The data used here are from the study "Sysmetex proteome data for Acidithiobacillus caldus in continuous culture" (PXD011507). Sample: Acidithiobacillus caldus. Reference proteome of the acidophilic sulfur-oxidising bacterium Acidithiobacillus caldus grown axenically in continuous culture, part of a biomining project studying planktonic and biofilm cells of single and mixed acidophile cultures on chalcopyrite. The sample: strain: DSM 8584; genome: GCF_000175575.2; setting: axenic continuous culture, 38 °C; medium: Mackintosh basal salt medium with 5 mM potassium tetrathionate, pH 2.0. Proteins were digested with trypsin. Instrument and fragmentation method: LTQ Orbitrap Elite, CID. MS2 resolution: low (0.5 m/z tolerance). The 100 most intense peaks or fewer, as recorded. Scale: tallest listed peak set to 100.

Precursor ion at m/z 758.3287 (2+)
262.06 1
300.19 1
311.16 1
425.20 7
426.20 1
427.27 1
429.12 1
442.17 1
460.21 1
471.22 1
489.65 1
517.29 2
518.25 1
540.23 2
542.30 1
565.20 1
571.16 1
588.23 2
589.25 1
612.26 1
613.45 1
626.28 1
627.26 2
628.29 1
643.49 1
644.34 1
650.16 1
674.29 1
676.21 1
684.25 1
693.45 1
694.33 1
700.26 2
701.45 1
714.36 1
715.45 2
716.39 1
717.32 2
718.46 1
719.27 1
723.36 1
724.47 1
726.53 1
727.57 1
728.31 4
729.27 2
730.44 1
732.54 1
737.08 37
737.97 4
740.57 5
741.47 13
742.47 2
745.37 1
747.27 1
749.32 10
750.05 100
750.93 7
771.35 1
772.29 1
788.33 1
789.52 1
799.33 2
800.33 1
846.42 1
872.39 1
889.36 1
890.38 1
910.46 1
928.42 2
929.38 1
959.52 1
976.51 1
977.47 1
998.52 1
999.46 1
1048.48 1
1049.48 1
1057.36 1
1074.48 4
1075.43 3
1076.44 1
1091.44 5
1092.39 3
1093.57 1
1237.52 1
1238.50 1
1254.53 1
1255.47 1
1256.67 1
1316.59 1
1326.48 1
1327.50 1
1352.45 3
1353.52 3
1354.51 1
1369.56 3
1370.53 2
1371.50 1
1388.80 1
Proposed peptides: {"[Carbamyl]-RQMEEATSDYDK": 0.70}
Precursor neutral mass: 1514.643 Da
Ions assigned: 749.32 (precursor-H2O++); 425.20 (y3); 1091.44 (b9); 1074.48 (b9-NH3); 728.31 (y6); 1369.56 (b11); 1092.39 (b9 isotope); 1352.45 (b11-NH3); 1075.43 (b9-NH3 isotope); 1353.52 (b11-NH3 isotope); 1370.53 (b11 isotope); 799.33 (y7); 627.26 (y5); 717.32 (b5); 928.42 (y8); 729.27 (y6 isotope); 426.20 (y3 isotope); 800.33 (y7 isotope); 718.46 (b5 isotope); 929.38 (y8 isotope); 628.29 (y5 isotope)